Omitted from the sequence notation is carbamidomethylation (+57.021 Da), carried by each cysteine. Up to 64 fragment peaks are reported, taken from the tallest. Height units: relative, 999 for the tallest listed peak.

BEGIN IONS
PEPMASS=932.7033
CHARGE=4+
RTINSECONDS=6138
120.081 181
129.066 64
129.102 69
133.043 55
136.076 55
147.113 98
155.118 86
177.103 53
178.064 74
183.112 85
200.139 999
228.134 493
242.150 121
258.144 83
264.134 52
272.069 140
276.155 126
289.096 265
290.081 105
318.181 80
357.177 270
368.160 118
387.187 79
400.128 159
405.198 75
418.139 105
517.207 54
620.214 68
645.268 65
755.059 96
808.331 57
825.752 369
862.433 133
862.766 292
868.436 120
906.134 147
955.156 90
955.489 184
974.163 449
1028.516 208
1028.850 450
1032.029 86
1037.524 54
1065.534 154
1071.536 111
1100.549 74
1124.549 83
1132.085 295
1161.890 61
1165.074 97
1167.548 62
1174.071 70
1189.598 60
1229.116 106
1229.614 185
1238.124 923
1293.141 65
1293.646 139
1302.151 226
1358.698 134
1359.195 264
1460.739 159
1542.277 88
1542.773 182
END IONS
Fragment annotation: y1+ = 147.113 | y2+ = 276.155 | y3+ = 405.198 | y18++ = 1032.029 | y20++ = 1132.085 | y20+++ = 755.059 | y21++ = 1189.598 | y22++ = 1238.124 | y22+++ = 825.752 | y23++ = 1302.151 | y23+++ = 868.436 | y24++ = 1358.698 | y24+++ = 906.134 | y25+++ = 955.156 | y26++ = 1460.739 | y26+++ = 974.163 | y27++ = 1542.277 | y27+++ = 1028.516 | y29+++ = 1124.549 | b2+ = 228.134 | b3+ = 357.177 | b4+ = 517.207 | b5+ = 645.268 | b6+ = 808.331 | y1-H2O+ = 129.102 | y2-H2O+ = 258.144 | y3-H2O+ = 387.187 | y22-H2O++ = 1229.116 | y22-NH3++ = 1229.614 | y23-H2O++ = 1293.141 | y23-NH3++ = 1293.646 | a2+ = 200.139 | int(IQ) = 242.150 | int(EC-H2O) = 272.069 | int(CQ) = 289.096 | int(EC) = 290.081 | int(GFI) = 318.181 | int(YGF) = 368.160 | int(ECQ-H2O) = 400.128 | int(ECQ) = 418.139 | imm. F = 120.081 | imm. C(cam) = 133.043 | imm. Y = 136.076 | y25+++ iso1 = 955.489 | y27+++ iso1 = 1028.850 | y24++ iso1 = 1359.195 | y27++ iso1 = 1542.773
Assignment: NIECQYGFIQPDSLPFRFASGGGRELHFVEEK (confidence 90%)
Modified residues: only the fixed ones
Elemental formula: C168H247N45O50S
Theoretical neutral mass: 3726.7889 Da
Precursor mass error: -1.3 ppm
Share of listed intensity explained: 85%
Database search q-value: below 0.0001
Protein's organism: Trichoplusia ni
Precursor neutral mass: 3726.784 Da
Order taken from the database: N1-I2, S13-L14, P15-V29

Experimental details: Species: Trichoplusia ni. Conditions of this sample: strain: High Five cells; material: purified recombinant human UBR4/KCMF1/CALM1 complex with copurified insect proteins; extract: HisTrap affinity and size-exclusion purification. The protein sample was treated with trypsin for digestion. Instrument = Orbitrap Exploris 480; fragmentation = HCD.